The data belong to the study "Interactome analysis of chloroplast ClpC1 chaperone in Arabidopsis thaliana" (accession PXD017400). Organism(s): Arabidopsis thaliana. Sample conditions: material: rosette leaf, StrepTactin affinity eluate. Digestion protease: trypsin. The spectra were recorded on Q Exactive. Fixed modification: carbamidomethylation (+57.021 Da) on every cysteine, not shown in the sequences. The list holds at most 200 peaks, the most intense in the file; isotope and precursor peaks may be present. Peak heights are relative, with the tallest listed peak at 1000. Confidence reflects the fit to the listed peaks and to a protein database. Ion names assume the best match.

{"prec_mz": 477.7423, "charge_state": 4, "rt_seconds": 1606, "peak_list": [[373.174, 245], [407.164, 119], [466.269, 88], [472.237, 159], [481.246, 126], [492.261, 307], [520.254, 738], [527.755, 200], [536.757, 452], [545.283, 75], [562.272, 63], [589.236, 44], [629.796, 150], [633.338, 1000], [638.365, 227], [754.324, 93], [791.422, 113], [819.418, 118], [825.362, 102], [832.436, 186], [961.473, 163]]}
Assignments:
- y(4), 466.269
- y(8), 832.436
- y(9), 961.473
- y(9)²⁺, 481.246
- b(4), 520.254
- b(5), 633.338
- b(6), 819.418
- y(9)-H2O²⁺, 472.237
- y(10)-NH3²⁺, 536.757
- y(11)-NH3²⁺, 629.796
- a(4), 492.261
- a(6), 791.422
Rank 1: SREFLWQEGHTAFATK [very likely, 90%]
Modified residues: none
Calculated monoisotopic mass: 1906.9326 Da
Matched intensity: 76%
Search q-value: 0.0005
Neutral mass: 1906.940 Da